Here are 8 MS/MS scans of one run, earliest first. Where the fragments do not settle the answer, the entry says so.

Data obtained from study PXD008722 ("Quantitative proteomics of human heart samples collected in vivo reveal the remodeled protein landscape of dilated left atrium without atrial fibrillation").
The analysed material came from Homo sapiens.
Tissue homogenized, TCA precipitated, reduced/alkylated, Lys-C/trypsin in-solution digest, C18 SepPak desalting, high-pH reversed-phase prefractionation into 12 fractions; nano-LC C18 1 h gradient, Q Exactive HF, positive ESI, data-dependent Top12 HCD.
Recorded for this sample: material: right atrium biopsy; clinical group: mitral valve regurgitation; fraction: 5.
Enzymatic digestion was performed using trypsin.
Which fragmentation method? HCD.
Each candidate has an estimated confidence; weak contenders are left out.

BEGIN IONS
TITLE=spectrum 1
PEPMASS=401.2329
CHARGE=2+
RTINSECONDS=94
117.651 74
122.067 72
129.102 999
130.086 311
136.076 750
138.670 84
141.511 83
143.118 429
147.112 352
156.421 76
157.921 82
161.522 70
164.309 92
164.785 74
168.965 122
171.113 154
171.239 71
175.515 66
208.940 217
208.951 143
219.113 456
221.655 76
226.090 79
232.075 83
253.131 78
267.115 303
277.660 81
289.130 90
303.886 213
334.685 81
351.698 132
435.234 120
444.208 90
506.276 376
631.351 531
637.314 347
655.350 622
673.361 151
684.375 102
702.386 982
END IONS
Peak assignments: -
Possible peptides: no confident match

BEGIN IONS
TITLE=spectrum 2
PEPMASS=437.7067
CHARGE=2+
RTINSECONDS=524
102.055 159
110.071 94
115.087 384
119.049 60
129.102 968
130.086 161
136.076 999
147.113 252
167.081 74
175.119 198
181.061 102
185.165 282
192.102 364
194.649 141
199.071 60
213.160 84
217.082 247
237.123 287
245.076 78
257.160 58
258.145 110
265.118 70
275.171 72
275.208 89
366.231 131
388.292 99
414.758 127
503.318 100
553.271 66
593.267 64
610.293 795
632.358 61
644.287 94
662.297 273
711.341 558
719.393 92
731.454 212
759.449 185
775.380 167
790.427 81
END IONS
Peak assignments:
175.119  y1
553.271  y4
610.293  y5
711.341  y6
265.118  b2
593.267  y5-NH3
237.123  a2
136.076  imm(Y)
Possible peptides:
1) YTGNTYR (confidence 75%)

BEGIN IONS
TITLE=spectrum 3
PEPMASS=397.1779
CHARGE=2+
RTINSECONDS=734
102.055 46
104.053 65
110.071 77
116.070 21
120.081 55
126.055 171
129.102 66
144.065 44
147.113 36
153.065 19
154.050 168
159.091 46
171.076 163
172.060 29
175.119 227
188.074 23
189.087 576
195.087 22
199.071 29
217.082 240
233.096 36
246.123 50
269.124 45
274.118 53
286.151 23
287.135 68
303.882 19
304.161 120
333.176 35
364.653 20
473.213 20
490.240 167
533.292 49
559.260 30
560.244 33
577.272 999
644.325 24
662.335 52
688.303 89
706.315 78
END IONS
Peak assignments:
175.119  y1
490.240  y4
577.272  y5
706.315  y6
217.082  b2
473.213  y4-NH3
559.260  y5-H2O
560.244  y5-NH3
688.303  y6-H2O
199.071  b2-H2O
189.087  a2
102.055  imm(E)
Possible peptides:
1) SESSNNR (confidence 70%)

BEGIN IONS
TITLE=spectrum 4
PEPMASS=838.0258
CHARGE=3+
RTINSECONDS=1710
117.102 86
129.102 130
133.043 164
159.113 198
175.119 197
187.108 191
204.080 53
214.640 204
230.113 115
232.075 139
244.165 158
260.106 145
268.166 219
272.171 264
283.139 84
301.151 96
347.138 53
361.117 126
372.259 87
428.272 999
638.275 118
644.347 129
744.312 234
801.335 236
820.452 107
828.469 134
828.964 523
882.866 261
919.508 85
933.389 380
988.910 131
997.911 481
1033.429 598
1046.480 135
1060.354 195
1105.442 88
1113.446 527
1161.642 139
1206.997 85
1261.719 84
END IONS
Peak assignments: -
Possible peptides: none found

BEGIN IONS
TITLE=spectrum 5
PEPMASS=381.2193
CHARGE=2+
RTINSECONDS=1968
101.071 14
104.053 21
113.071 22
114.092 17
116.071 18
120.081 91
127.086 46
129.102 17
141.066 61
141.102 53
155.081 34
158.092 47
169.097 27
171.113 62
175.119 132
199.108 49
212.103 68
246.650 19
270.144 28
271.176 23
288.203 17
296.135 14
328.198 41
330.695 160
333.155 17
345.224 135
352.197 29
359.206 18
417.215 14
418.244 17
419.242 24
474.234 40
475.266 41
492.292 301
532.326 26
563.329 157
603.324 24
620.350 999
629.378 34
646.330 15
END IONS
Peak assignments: -
Possible peptides: not identified

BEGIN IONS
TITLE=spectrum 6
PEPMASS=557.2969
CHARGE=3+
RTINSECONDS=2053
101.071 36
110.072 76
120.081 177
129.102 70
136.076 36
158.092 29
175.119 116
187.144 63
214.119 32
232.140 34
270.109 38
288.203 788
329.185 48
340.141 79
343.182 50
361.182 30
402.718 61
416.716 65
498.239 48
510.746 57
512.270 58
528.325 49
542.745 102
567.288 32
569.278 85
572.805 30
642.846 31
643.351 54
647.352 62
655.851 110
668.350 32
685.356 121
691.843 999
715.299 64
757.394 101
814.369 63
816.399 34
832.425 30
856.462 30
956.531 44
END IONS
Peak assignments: -
Possible peptides: no confident match

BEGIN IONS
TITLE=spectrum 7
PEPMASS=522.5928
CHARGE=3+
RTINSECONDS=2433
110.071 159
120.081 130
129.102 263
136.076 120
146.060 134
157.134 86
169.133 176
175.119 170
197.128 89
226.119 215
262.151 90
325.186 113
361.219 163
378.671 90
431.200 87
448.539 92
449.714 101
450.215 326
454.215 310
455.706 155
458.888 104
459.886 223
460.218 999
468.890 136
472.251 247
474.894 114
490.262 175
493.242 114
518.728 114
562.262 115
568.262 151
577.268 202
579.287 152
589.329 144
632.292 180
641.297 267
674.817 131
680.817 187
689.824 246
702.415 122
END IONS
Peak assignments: -
Possible peptides: no reliable match

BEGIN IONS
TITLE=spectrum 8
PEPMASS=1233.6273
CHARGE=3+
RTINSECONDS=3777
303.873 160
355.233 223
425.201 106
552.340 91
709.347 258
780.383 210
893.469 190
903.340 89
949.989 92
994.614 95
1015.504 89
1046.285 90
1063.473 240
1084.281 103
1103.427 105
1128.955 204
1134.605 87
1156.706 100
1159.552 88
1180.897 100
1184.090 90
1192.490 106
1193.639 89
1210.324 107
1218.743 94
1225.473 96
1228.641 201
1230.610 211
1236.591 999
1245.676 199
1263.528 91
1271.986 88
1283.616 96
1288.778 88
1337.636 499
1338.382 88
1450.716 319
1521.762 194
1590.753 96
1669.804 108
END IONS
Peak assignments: -
Possible peptides: unidentified